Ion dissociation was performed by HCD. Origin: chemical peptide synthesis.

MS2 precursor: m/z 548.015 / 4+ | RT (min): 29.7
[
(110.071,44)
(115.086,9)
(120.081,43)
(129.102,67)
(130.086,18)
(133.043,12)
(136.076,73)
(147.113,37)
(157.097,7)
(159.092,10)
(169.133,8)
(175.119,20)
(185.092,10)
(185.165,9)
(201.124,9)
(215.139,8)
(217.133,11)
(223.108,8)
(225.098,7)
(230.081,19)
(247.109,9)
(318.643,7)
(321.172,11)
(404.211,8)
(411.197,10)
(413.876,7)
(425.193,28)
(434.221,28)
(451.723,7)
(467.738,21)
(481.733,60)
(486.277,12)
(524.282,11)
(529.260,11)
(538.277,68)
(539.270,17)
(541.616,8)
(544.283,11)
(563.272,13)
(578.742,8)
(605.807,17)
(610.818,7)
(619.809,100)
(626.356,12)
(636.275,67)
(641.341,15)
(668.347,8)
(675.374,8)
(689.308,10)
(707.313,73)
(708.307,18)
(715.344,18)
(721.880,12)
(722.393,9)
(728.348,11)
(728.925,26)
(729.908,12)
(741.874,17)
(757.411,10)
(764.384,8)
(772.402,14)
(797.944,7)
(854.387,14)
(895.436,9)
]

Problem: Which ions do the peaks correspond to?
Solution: 110.071 is imm(H); 120.081 is imm(F); 133.043 is imm(C(cam)); 136.076 is imm(Y); 175.119 is y1; 318.643 is y5(2+); 425.193 is b7(2+); 434.221 is y3; 481.733 is b8(2+); 538.277 is b9(2+); 619.809 is b10(2+); 636.275 is y5; 668.347 is b11(2+); 689.308 is y6-18; 707.313 is y6; 741.874 is b12(2+); 854.387 is y7

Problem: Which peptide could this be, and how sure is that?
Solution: {"HKQC[+57.0215]TGHIIYPFASDC[+57.0215]VR": "near certain"}

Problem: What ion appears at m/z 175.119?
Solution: m/z 175.119 is assigned as y1, that is, the last residue (R), charge 1+.